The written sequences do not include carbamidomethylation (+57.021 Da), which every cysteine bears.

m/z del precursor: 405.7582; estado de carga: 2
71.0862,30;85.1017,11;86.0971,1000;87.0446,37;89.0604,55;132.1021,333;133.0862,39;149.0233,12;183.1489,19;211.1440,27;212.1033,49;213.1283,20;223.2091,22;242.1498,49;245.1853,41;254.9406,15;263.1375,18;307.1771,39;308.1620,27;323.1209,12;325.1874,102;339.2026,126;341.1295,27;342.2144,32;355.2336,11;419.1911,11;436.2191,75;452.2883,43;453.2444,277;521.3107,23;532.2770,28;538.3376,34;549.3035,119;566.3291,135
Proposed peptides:
* NPLQLLL, probability 0.98
Formula: C38H67N9O10
Error: +0.9 ppm
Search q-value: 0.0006
Protein: Acetyltransferase component of pyruvate dehydrogenase complex (BJF96_g5500, A0A366Q4P0)
Organism: Verticillium dahliae
Neutral mass: 809.502 Da
Termini: one end was not made by the enzyme
Peaks accounted for: 132.1021 is y1 | 245.1853 is y2 | 212.1033 is b2 | 325.1874 is b3 | 453.2444 is b4 | 566.3291 is b5 | 307.1771 is b3-H2O | 308.1620 is b3-NH3 | 436.2191 is b4-NH3 | 549.3035 is b5-NH3 | 538.3376 is a5 | 183.1489 is internal PL-CO | 211.1440 is internal PL | 242.1498 is internal LQ | 339.2026 is internal PLQ | 355.2336 is internal LQL | 452.2883 is internal PLQL | 86.0971 is immonium L/I

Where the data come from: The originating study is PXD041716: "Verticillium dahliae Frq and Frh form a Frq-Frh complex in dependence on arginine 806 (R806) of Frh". Species of origin: Verticillium dahliae JR2. Conditions of this sample: strain: JR2; material: mycelium; medium: simulated xylem medium; time: 2 days; extract: GFP pull-down eluate. Peptides were generated by digestion with trypsin. The mass spectrometer used for acquisition was Q Exactive HF. Processing: isotope clusters collapsed and converted to charge 1; other peaks left as measured.